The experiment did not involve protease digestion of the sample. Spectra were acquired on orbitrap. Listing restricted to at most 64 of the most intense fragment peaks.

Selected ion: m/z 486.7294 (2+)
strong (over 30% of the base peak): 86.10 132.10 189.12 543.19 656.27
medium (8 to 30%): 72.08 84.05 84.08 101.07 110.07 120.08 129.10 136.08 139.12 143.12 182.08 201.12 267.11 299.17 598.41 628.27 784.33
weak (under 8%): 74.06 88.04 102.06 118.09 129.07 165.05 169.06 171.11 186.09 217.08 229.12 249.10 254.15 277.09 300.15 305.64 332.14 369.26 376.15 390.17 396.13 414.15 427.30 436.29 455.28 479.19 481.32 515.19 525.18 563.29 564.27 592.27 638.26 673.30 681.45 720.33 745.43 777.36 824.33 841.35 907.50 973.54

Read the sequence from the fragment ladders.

From precursor m/z 486.7294 and charge 2+, the neutral mass comes to 971.444 Da.

Here is the b series, read from the N-terminus and starting from a proton (1.007):
b2 267.11: +266.10 = a gap, perhaps E + H
b3 414.15: +147.04 = M(+15.99)
b4 543.19: +129.04 = E
b5 656.27: +113.08 = L/I
b6 784.33: +128.06 = Q
b7 841.35: +57.02 = G
Subtract the last b ion from the whole peptide (MH+, less water): 113.09 = L/I

Together the steps give (266.10 Da)M(ox)ELQGL, with each open stretch written as its mass. Leu and Ile weigh the same, so both are written L.

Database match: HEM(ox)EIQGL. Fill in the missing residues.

266.10 Da is HE, whose residues add up to 266.102.
Peptide mass: 971.438 Da (calculated).

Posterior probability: 0.99
Annotation:
imm E-H2O	84.05
imm L/I	86.10
imm Q	101.07
imm E	102.06
imm H	110.07
y1	132.10
y2-H2O	171.11
internal QG	186.09
y2	189.12
b2-H2O	249.10
b2	267.11
internal EM(ox)	277.09
y3-H2O	299.17
y3-NH3	300.15
internal M(ox)EI	390.17
b3-H2O	396.13
b3	414.15
b4-CH4SO	479.19
a4	515.19
b4-H2O	525.18
b4	543.19
b5-CH4SO	592.27
b5-H2O	638.26
b5	656.27
b6	784.33
b7-NH3	824.33
b7	841.35